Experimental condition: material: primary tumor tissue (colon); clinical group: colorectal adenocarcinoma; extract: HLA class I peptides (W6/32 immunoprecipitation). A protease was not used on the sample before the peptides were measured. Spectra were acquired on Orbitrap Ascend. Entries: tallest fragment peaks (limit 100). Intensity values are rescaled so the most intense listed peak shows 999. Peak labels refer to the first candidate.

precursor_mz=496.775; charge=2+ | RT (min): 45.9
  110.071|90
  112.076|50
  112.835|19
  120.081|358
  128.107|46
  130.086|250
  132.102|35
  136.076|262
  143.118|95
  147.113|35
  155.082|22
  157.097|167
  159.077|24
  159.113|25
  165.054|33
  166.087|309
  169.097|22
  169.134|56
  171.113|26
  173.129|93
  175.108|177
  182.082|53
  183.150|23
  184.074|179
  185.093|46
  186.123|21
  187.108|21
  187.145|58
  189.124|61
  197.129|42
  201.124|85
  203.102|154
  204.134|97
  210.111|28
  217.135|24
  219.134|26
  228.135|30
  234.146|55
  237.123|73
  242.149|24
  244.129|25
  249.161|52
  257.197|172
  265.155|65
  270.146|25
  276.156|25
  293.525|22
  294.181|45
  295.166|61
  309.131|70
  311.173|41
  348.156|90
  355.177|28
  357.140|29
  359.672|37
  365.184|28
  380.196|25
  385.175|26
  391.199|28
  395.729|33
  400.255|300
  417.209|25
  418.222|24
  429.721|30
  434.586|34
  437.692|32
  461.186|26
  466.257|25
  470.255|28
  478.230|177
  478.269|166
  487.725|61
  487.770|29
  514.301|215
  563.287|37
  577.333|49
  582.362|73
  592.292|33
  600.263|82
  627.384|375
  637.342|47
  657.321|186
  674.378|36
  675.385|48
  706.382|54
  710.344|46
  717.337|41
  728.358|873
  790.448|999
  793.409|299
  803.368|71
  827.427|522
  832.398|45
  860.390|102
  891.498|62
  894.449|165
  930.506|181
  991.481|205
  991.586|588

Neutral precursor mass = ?
Take the m/z, subtract 1.00728, multiply what remains by 2, and you get 991.535 Da.

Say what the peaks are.
147.113 is y1, 204.134 is y2, 400.255 is y4, 514.301 is y5, 627.384 is y6, 790.448 is y7, 395.729 is y7++, 891.498 is y8, 203.102 is b2, 130.086 is y1-NH3, 186.123 is y2-H2O, 187.108 is y2-NH3, 185.093 is b2-H2O, 348.156 is b3-H2O, 175.108 is a2, 487.770 is p-H2O++, 311.173 is NPV internal, 391.199 is YLN internal, 136.076 is immonium Y

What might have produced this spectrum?
TTYLNPVGK (almost certain)

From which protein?
Interleukin-17 receptor D (IL17RD, Q8NFM7), residues 64 to 72.